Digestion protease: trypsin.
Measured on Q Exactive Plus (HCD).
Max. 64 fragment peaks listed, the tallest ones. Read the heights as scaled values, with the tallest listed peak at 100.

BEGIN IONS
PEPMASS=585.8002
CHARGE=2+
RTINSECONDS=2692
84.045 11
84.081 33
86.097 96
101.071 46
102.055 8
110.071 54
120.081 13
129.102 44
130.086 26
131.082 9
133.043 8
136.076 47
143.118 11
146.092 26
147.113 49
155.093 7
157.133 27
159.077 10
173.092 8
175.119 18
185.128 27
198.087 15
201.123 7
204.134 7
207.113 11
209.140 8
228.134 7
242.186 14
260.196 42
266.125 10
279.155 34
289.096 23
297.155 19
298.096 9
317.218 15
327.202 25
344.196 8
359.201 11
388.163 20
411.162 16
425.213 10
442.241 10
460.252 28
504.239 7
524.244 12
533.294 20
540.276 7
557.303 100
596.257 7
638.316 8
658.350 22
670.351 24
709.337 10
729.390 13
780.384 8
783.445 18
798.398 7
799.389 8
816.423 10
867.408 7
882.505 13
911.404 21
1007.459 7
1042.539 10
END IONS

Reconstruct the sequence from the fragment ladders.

Given a precursor m/z of 585.8002 and a charge of 2+, the neutral mass equals 1169.586 Da.

Reading from the C-terminal end, the y series starts at water plus a proton (19.018):
y1 147.113: +128.095 = K
y2 260.196: +113.083 = L/I
y ion 533.294: +273.098 = possibly C(+57.02) + L/I, or S + W (order not shown)
y ion 670.351: +137.057 = H
y ion 882.505: +212.154 = possibly L/I + V (order not shown)
y ion 1042.539: +160.034 = C(+57.02)
Spacing between the final y ion and MH+: 128.05 = A with the terminal +57.02

The b-ion series, read from the N-terminus, with a start of 1.007 (one proton):
b2 289.096: +288.089 = possibly C(+57.02) + Q (order not shown)
b3 388.163: +99.067 = V
b ion 911.404: +523.241 = unidentified residues
Subtracting water and the last b ion from MH+: 241.18 = possibly K + L/I (order not shown)

b 388.163 plus y 670.351 differs from the neutral mass plus two protons by 113.09 = L/I

Putting the steps together: [Carbamidomethyl]-AC[Carbamidomethyl]VLH[273.098]LK. This is not a full sequence. L is written for L/I.

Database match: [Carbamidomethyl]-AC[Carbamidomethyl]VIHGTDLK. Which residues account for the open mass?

GTD accounts for the 273.098 gap (calc. 273.096).
Total: 1169.586 Da calculated, 1169.586 Da from the precursor.

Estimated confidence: 0.90
What each peak is: {"86.10": "imm(L/I)", "110.07": "imm(H)", "147.11": "y1", "101.07": "a1", "129.10": "y1-H2O", "260.20": "y2", "84.08": "imm(K-NH3)", "130.09": "y1-NH3", "670.35": "y6", "289.10": "b2", "911.40": "b8", "533.29": "y5", "388.16": "b3", "411.16": "HGTD internal", "242.19": "y2-H2O", "882.51": "y8", "1042.54": "y9", "133.04": "imm(C(cam))"}